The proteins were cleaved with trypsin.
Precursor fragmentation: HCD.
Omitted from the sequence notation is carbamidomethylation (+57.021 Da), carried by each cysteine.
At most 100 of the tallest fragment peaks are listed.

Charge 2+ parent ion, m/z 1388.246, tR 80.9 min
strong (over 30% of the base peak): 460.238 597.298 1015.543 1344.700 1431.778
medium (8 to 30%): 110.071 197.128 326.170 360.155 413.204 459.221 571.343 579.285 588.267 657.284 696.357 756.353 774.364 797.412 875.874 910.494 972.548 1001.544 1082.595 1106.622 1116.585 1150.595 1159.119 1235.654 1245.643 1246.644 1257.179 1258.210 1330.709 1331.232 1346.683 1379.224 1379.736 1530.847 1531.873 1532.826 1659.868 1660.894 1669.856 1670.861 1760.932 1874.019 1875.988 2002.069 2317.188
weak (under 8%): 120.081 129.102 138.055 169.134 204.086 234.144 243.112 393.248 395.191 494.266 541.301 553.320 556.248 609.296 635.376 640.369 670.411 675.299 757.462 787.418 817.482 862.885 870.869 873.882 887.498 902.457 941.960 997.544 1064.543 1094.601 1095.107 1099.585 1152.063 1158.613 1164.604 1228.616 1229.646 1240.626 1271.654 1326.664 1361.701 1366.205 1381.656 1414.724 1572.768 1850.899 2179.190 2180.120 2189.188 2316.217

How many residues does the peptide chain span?
Its length is 25 residues.

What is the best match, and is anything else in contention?
DFPVESVKLTEVPVEPVLTVHPESK
Probability: 0.99
Other contenders: none close

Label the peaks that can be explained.
m/z 110.071: immonium H
m/z 120.081: immonium F
m/z 129.102: y1-H2O
m/z 169.134: int PV-CO
m/z 197.128: int PV
m/z 234.144: y2
m/z 326.170: int PVE
m/z 360.155: b3
m/z 413.204: int PVES
m/z 459.221: b4
m/z 460.238: y4
m/z 579.285: y5-H2O
m/z 588.267: b5
m/z 597.298: y5
m/z 635.376: int PVEPVL
m/z 657.284: b6-H2O
m/z 675.299: b6
m/z 696.357: y6
m/z 756.353: b7-H2O
m/z 774.364: b7
m/z 797.412: y7
m/z 902.457: b8
m/z 910.494: y8
m/z 997.544: b9-H2O
m/z 1001.544: y18++
m/z 1015.543: b9
m/z 1094.601: y20++
m/z 1095.107: y20++ isotope
m/z 1106.622: y10
m/z 1116.585: b10
m/z 1158.613: b21++
m/z 1159.119: y21++
m/z 1228.616: b11-NH3
m/z 1235.654: y11
m/z 1245.643: b11
m/z 1246.644: b11 isotope
m/z 1257.179: y23++
m/z 1271.654: b23++
m/z 1326.664: b12-H2O
m/z 1330.709: y24++
m/z 1344.700: b12
m/z 1379.224: parent-H2O++
m/z 1379.736: parent-NH3++
m/z 1431.778: y13
m/z 1530.847: y14
m/z 1659.868: y15
m/z 1669.856: b15
m/z 1670.861: b15 isotope
m/z 1760.932: y16
m/z 1874.019: y17
m/z 2179.190: b20
m/z 2316.217: b21

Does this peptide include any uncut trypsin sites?
Yes, 1: after K8.

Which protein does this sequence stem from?
Pinin (PNN, Q9H307), residues 529 to 553.

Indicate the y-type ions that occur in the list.
y2, y4, y5, y6, y7, y8, y10, y11, y13, y14, y15, y16, y17, y18, y20, y21, y23 and y24.

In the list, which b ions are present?
b3, b4, b5, b6, b7, b8, b9, b10, b11, b12, b15, b20, b21 and b23.